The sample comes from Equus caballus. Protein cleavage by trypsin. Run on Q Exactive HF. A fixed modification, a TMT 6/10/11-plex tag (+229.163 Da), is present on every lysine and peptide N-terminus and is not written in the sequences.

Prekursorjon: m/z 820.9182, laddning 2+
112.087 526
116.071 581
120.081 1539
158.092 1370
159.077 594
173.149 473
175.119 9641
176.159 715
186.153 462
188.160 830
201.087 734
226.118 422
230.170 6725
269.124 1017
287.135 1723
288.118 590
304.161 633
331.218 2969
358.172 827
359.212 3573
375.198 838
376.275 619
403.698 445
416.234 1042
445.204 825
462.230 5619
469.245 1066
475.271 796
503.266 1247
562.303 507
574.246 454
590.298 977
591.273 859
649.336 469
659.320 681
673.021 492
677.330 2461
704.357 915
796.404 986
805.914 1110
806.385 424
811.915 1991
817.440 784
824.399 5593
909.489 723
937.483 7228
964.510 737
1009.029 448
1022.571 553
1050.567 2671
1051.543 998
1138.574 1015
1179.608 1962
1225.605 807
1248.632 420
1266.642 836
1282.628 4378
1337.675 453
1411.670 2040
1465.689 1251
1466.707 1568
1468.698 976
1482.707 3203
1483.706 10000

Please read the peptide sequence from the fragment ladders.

The precursor is at m/z 820.9182, its charge is 2+, and its neutral mass is 1639.822 Da.

y ions read from the C-terminal end; the starting point is water plus a proton (19.018):
y1 175.119: +156.101 = R
y2 304.161: +129.042 = E
y3 375.198: +71.037 = A
y4 462.230: +87.032 = S
y5 591.273: +129.043 = E
y6 704.357: +113.084 = L/I
y7 817.440: +113.083 = L/I
y8 964.510: +147.070 = F
y9 1051.543: +87.033 = S
y10 1138.574: +87.031 = S
y11 1225.605: +87.031 = S
y12 1282.628: +57.023 = G
Subtract the last y ion from the whole peptide (MH+): 358.20 = E with the terminal +229.16

Beginning at a proton (1.007), read the b ions from the N-terminus:
b1 359.212: +358.205 = E with the terminal +229.16
b2 416.234: +57.022 = G
b3 503.266: +87.032 = S
b4 590.298: +87.032 = S
b5 677.330: +87.032 = S
b6 824.399: +147.069 = F
b7 937.483: +113.084 = L/I
b8 1050.567: +113.084 = L/I
b9 1179.608: +129.041 = E
b10 1266.642: +87.034 = S
b11 1337.675: +71.033 = A
Between the last b ion and the whole peptide (MH+ - H2O): 285.14 = tentatively E + R, or V + W, order unknown

The match is the peptide EGSSSFLIESAER. Its calculated mass is 1639.826 Da. Telling L from I takes more than these masses.

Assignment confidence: very high, 99%
Annotated peaks:
mz,ion
112.09,imm(R-NH3)
120.08,imm(F)
158.09,y1-NH3
159.08,int. SA
175.12,y1
201.09,int. AE
230.17,cleaved tag
287.14,y2-NH3
288.12,int. ESA
304.16,y2
331.22,a1
358.17,y3-NH3
359.21,b1
375.20,y3
416.23,b2
445.20,y4-NH3
462.23,y4
475.27,a3
503.27,b3
562.30,a4
574.25,y5-NH3
590.30,b4
591.27,y5
649.34,a5
659.32,b5-H2O
677.33,b5
704.36,y6
796.40,a6
806.39,b6-H2O
811.92,precursor-H2O++
817.44,y7
824.40,b6
909.49,a7
937.48,b7
964.51,y8
1022.57,a8
1050.57,b8
1051.54,y9
1138.57,y10
1179.61,b9
1225.61,y11
1248.63,b10-H2O
1266.64,b10
1282.63,y12
1337.68,b11